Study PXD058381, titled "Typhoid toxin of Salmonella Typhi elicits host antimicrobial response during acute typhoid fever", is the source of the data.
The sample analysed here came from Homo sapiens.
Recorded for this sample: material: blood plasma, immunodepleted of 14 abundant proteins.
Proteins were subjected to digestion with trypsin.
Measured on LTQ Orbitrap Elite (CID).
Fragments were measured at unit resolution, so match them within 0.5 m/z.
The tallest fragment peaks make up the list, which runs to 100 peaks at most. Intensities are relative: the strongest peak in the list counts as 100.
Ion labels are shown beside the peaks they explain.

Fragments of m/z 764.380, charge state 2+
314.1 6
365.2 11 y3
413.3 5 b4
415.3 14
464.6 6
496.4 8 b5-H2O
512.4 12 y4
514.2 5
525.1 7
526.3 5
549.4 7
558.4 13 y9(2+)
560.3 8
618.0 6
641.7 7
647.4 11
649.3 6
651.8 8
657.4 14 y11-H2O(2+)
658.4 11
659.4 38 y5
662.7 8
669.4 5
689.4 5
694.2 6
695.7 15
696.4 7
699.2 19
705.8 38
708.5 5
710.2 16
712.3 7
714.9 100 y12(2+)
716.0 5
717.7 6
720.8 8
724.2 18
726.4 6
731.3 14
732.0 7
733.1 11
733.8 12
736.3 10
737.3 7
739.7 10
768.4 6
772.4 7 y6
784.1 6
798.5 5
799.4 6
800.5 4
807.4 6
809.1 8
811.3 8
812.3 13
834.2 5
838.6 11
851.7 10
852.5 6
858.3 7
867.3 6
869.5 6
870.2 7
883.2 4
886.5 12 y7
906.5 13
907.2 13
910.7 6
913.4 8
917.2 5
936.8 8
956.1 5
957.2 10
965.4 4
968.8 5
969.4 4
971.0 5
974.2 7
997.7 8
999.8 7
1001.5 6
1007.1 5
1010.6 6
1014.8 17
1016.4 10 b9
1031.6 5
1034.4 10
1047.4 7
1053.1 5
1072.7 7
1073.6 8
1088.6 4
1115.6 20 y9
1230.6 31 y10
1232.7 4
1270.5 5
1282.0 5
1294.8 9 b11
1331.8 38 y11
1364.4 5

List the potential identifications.
* VPTDTQNIFFMSK: firm